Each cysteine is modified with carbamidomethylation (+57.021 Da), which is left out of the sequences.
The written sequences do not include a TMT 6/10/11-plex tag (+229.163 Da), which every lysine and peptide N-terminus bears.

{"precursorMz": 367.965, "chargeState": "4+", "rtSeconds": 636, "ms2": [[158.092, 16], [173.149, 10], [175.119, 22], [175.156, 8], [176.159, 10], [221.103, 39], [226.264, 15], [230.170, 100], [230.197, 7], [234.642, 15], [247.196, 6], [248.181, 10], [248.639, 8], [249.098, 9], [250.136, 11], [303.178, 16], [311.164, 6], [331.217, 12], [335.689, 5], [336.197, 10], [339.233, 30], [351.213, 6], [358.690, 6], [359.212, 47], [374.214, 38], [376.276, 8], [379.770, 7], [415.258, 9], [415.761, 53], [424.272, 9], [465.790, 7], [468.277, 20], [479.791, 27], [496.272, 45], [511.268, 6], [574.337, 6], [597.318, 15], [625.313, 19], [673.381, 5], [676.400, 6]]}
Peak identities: 175.12 y1 +R, 303.18 y3 +GA, 374.21 y4 +A, 511.27 y5 +H, 415.76 b3++ +QKD, 479.79 b4++ +Q, 158.09 y1-NH3, 230.17 tag ion
Putative peptide: QKDQHAGAR (99%)
Mods: only the fixed ones; Molecular formula: C56[13C]8H107N19[15N]2O18; Bonds covered: 5 of 8; Observed mass: 1467.831 Da; Residues the ladder does not order: Q1-D3, G7-A8

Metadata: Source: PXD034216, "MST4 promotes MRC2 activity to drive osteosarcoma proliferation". This one is from Homo sapiens. The sample: strain: SaOS-2; material: osteosarcoma cells; tmt mix: MST4 overexpression and empty vector control, three replicates each. Digested with trypsin. The instrument was Orbitrap Fusion, and the fragmentation method was HCD.